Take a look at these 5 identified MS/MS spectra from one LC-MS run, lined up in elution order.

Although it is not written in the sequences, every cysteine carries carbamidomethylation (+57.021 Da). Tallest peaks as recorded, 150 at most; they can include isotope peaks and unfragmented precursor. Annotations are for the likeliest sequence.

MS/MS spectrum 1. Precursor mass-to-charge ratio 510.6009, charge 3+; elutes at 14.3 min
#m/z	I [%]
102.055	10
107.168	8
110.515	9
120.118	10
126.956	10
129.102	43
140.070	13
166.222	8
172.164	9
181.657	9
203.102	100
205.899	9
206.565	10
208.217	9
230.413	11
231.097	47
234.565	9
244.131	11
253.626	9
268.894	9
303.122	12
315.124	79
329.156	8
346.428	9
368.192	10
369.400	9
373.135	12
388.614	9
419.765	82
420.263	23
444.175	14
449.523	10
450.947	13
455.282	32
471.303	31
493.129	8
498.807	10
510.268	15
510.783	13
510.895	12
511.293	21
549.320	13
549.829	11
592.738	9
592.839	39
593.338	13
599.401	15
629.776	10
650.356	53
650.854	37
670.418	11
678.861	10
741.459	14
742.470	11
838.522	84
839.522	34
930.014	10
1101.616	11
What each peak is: y4 471.303 | y5 +K 599.401 | y7 +AA 741.459 | y8 +P 838.522 | y8^2+ 419.765 | y9^2+ +A 455.282 | y10^2+ +S 498.807 | y11^2+ +T 549.320 | y12^2+ +S 592.839 | y13^2+ +N[+0.9840] 650.356 | b2 +TE 231.097 | a2 203.102 | E immonium 102.055 | y8^2+ iso1 420.263 | y12^2+ iso1 593.338 | y13^2+ iso1 650.854 | y8 iso1 839.522
Putative peptide: TEN[+0.9840]STSAPAAKPKRA
ID confidence: 99%
PTMs: deamidation on N3
Molecular formula: C63H108N20O24
Explained intensity: 54%
From protein: Histone H1.0 (H1-0, P07305)
Order not fixed by the main ion series: T1-E2, P12-A15

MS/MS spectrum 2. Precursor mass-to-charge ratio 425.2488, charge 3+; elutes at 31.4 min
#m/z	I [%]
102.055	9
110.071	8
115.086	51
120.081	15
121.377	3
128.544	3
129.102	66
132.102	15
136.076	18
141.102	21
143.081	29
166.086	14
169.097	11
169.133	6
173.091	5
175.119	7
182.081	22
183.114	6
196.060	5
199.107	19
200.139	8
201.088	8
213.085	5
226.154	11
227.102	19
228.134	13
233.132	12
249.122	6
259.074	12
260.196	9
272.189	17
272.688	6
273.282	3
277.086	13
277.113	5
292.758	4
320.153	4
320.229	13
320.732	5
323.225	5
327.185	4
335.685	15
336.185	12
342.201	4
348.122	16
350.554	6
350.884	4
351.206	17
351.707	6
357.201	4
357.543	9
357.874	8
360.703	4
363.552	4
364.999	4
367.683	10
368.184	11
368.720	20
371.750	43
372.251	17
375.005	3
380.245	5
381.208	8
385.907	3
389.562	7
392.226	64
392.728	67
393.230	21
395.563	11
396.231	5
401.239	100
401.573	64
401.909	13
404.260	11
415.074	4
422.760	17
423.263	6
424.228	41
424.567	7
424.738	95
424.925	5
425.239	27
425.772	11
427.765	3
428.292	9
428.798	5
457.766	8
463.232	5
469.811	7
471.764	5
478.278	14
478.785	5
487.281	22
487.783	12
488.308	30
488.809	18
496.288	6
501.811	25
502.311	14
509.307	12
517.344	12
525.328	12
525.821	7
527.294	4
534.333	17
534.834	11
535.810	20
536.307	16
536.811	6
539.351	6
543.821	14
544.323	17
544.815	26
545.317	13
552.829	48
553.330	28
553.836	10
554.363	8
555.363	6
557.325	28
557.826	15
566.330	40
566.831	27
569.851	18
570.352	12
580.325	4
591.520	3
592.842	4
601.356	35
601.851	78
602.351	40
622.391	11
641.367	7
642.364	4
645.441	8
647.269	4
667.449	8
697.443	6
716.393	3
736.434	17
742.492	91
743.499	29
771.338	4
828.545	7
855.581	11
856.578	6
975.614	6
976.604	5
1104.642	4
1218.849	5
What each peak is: y1 +R 175.119 | y3 +KT 404.260 | y4 +L 517.344 | y5 +K 645.441 | y5^2+ 323.225 | y6 +P 742.492 | y6^2+ 371.750 | y7 +I 855.581 | y7^2+ 428.292 | y8^2+ +M[+15.9949] 501.811 | y9^2+ +E 566.330 | y10^2+ +A 601.851 | b2 +AA 143.081 | y8-CH4SO^2+ 469.811 | y9-CH4SO^2+ 534.333 | y9-H2O^2+ 557.325 | y10-CH4SO^2+ 569.851 | y10-H2O^2+ 592.842 | a2 115.086 | int(AEM[+15.9949]) 348.122 | E immonium 102.055 | y6^2+ iso1 372.251 | y7^2+ iso1 428.798 | y8^2+ iso1 502.311 | y9-CH4SO^2+ iso1 534.834 | y9-H2O^2+ iso1 557.826 | y9^2+ iso1 566.831 | y10-CH4SO^2+ iso1 570.352 | y10^2+ iso1 602.351 | y6 iso1 743.499 | y7 iso1 856.578
Putative peptide: AAEM[+15.9949]IPKLKTR
ID confidence: 99%
PTMs: oxidation on M4
Molecular formula: C55H100N16O16S
Explained intensity: 30%
From protein: Signal recognition particle 19 kDa protein (SRP19, P09132)
Order not fixed by the main ion series: K9-T10

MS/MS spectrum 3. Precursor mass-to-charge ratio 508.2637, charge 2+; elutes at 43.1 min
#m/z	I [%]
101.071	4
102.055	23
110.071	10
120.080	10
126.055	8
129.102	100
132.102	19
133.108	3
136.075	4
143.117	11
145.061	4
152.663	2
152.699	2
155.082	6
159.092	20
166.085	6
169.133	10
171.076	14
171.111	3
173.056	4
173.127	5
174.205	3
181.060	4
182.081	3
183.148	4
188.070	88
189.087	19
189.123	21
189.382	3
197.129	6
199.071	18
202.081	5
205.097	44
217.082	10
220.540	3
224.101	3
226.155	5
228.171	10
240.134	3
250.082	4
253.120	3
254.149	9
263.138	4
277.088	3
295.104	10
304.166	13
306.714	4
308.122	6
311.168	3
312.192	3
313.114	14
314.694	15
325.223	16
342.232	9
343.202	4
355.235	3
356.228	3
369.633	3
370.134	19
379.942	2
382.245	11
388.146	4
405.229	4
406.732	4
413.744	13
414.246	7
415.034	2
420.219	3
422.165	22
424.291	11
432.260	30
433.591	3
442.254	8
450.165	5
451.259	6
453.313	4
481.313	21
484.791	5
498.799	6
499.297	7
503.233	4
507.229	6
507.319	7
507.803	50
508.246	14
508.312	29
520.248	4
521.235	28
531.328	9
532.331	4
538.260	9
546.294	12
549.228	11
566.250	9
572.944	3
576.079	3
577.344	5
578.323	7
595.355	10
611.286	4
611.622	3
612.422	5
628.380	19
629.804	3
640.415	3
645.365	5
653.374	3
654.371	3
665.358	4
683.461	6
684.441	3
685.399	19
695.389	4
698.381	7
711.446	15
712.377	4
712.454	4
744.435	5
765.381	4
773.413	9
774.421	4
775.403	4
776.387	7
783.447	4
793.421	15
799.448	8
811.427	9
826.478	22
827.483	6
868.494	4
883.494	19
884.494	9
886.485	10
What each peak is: y1 +W 205.097 | y2 +V 304.166 | y3 +K 432.260 | y4 +V 531.328 | y5 +P 628.380 | y5^2+ 314.694 | y6 +G 685.399 | y6^2+ 343.202 | y7 +N 799.448 | y8 +S 886.485 | b2 +ES 217.082 | b4 +NG 388.146 | b8 811.427 | y3-H2O 414.246 | b2-H2O 199.071 | b3-H2O 313.114 | b4-H2O 370.134 | b6-H2O 566.250 | b8-H2O 793.421 | a1 102.055 | a2 189.087 | int(GPV) 254.149 | int(PVK) 325.223 | int(GPVK) 382.245 | int(PVKV) 424.291 | W immonium 159.092 | y4 iso1 532.331
Putative peptide: ESNGPVKVW
ID confidence: 99%
PTMs: none
Molecular formula: C46H70N12O14
Explained intensity: 29%
From protein: Superoxide dismutase [Cu-Zn] (SOD1, P00441)
Order not fixed by the main ion series: none

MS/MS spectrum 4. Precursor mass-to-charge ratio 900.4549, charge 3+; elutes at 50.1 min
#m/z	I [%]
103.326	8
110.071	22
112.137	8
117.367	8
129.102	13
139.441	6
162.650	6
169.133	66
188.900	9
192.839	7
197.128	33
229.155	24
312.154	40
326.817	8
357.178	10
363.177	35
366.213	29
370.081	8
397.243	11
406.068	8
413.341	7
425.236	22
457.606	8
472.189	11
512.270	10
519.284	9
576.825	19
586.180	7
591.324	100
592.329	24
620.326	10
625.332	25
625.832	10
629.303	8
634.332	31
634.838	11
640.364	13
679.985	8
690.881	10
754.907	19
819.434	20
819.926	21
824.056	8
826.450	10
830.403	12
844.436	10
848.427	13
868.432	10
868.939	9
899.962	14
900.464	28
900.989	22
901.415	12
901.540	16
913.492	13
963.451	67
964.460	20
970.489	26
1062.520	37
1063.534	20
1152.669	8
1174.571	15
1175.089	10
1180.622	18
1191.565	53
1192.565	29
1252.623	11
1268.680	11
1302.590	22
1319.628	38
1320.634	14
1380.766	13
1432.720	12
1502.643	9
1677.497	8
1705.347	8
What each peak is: y2 +PL 229.155 | y3 +H 366.213 | y5 +PQ 591.324 | y7 +EQ 848.427 | y8 +D 963.451 | y9 +V 1062.520 | y10 +E 1191.565 | y11 +Q 1319.628 | y12 +L 1432.720 | b2 +PV 197.128 | b3 +D 312.154 | b4 +L 425.236 | b5 +S 512.270 | b6 +K 640.364 | b7 +W 826.450 | b8 +S 913.492 | b9 +G 970.489 | b11 +PL 1180.622 | b12^2+ +S 634.332 | b13 +L 1380.766 | b13^2+ 690.881 | b14^2+ +Q 754.907 | b15^2+ +E 819.434 | y7-H2O 830.403 | y11-NH3 1302.590 | b12-H2O^2+ 625.332 | a2 169.133 | a4 397.243 | p^3+ 900.464 | int(QEV) 357.178 | int(PQH) 363.177 | H immonium 110.071 | y5 iso1 592.329 | b12-H2O^2+ iso1 625.832 | b12^2+ iso1 634.838 | y8 iso1 964.460 | y10 iso1 1192.565 | y11 iso1 1320.634
Putative peptide: PVDLSKWSGPLSLQEVDEQPQHPL
ID confidence: 90%
PTMs: none
Molecular formula: C121H187N31O39
Explained intensity: 71%
From protein: Phosphatidylethanolamine-binding protein 1 (PEBP1, P30086)
Order not fixed by the main ion series: P1-V2, P10-L11, E18-Q19, P20-Q21, P23-L24

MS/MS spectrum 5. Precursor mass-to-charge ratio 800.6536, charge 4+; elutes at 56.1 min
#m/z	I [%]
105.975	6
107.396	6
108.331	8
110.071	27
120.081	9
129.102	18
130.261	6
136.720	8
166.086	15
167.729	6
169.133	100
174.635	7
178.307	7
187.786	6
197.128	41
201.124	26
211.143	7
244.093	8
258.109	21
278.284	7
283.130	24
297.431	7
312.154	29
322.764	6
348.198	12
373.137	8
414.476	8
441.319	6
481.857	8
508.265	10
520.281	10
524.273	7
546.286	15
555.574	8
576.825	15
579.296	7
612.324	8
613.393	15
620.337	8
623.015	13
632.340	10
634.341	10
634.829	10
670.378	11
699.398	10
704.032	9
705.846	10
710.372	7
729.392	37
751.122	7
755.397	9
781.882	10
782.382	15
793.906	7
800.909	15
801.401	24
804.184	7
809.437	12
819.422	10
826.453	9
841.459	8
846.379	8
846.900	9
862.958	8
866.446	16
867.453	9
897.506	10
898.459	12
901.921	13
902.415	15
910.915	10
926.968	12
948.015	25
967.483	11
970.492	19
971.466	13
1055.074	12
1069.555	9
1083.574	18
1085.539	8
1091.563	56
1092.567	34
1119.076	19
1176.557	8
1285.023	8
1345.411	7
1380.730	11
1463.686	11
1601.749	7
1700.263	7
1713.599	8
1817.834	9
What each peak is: y2 +TY 283.130 | y5 +LHV 632.340 | y6 +P 729.392 | y7 +H 866.446 | y9 +PQ 1091.563 | y9^2+ 546.286 | y12 +DEQ 1463.686 | y13^2+ +V 781.882 | b2 +PV 197.128 | b3 +D 312.154 | b7 826.453 | b9 +SG 970.492 | b12^2+ +PLS 634.341 | b13 +L 1380.730 | b15^2+ +QE 819.422 | y15-NH3^2+ 901.921 | a2 169.133 | int(DEQ) 373.137 | int(PQHPLH) 710.372 | H immonium 110.071 | y13^2+ iso1 782.382 | y7 iso1 867.453 | y15-NH3^2+ iso1 902.415 | y9 iso1 1092.567
Putative peptide: PVDLSKWSGPLSLQEVDEQPQHPLHVTY
ID confidence: 90%
PTMs: none
Molecular formula: C145H219N37O45
Explained intensity: 44%
From protein: Phosphatidylethanolamine-binding protein 1 (PEBP1, P30086)
Order not fixed by the main ion series: P1-V2, L4-W7, S8-G9, P10-S12, Q14-E15, D17-Q19, P20-Q21, L24-V26, T27-Y28

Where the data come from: The biological source of the sample is Homo sapiens. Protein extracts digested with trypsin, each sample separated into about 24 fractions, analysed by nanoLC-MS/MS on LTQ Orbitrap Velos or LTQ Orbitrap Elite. The fragments were produced by HCD.